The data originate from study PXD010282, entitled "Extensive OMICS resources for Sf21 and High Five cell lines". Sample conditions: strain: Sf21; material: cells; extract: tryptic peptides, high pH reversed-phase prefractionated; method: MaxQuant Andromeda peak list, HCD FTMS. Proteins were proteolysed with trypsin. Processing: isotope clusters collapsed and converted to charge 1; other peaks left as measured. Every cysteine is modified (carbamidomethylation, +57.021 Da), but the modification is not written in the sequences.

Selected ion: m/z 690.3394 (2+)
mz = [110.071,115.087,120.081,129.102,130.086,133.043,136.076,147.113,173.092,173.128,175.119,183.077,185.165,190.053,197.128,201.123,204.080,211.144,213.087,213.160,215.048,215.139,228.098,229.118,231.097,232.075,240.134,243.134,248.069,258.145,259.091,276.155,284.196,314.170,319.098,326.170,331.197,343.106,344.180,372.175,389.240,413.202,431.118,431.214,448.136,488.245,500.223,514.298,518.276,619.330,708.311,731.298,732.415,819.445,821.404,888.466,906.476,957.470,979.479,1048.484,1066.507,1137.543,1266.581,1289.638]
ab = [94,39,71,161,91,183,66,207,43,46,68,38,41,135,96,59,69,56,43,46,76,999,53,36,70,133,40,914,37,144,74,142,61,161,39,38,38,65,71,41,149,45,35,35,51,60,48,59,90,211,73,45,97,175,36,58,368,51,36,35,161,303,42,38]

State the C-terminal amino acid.
Residue: lysine (K).

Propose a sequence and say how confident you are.
LEACSSLTEIEK (confidence 99%)

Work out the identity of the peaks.
147.11 y1; 276.16 y2; 389.24 y3; 619.33 y5; 732.42 y6; 819.45 y7; 906.48 y8; 1066.51 y9; 1137.54 y10; 1266.58 y11; 243.13 b2; 314.17 b3; 129.10 y1-H2O; 130.09 y1-NH3; 258.15 y2-H2O; 888.47 y8-H2O; 215.14 a2; 173.13 internal SL-CO; 201.12 internal SL; 204.08 internal AC-CO; 213.09 internal TE-H2O; 231.10 internal TE; 232.08 internal AC; 248.07 internal CS; 326.17 internal LTE-H2O; 344.18 internal LTE; 372.18 internal EIE; 431.21 internal SLTE; 133.04 immonium C(cam)

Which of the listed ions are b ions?
b2 and b3.

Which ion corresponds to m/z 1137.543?
For m/z 1137.543, the assignment is y10: the last 10 residues (ACSSLTEIEK), charge 1+.

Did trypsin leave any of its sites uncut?
Zero missed sites.

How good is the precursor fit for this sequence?
The calculated m/z equals 690.3398; accordingly, the error equals -0.5 ppm.